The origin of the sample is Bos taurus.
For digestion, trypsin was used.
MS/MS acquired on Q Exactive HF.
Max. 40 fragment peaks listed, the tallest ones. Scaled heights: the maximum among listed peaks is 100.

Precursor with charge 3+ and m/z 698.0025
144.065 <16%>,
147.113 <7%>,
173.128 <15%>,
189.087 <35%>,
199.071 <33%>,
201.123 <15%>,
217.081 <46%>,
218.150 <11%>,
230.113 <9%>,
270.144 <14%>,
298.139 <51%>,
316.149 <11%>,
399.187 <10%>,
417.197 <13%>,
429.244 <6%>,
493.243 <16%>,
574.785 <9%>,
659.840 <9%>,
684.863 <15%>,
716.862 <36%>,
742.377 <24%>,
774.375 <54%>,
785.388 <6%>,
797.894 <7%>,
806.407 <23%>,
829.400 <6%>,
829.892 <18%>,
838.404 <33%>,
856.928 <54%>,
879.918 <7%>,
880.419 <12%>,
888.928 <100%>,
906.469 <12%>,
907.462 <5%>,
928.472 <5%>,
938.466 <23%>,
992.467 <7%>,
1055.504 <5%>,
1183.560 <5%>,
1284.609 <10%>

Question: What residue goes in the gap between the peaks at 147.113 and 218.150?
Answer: Gap: 71.037 | Match: alanine (A) | Residue mass: 71.037

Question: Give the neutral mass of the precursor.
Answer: The neutral mass is 2090.986 Da, from (m/z − 1.00728) × 3.

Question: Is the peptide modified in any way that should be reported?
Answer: Yes, it bears oxidation on M17.

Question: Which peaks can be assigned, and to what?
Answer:
ion	m/z
y1	147.113
a2	189.087
b2-H2O	199.071
y2-NH3	201.123
b2	217.081
y2	218.150
int(TQ)	230.113
b3-H2O	298.139
b3	316.149
b4-H2O	399.187
b4	417.197
y4-CH4SO	429.244
y4	493.243
y10++	574.785
y12++	659.840
y13-CH4SO++	684.863
y13++	716.862
y14-CH4SO++	742.377
y14++	774.375
y15-CH4SO++	806.407
y15-H2O++	829.400
y15-NH3++	829.892
y15++	838.404
y16-CH4SO++	856.928
y16-H2O++	879.918
y16-NH3++	880.419
y16++	888.928
y9-CH4SO	928.472
y17++	938.466
y9	992.467
b12	1284.609

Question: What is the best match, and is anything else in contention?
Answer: DTVTQDNGIRPSSLDQM[Oxidation]AK
Assignment confidence: 99%
Also possible: none found

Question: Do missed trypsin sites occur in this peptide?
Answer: No missed cleavages.

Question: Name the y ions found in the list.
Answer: y1, y2, y4, y9, y10, y12, y13, y14, y15, y16 and y17.

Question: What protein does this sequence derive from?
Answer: Trifunctional enzyme subunit beta, mitochondrial (HADHB, O46629), residues 274 to 292.

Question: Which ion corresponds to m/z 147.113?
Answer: m/z 147.113 is y1: the last residue (K), charge 1+.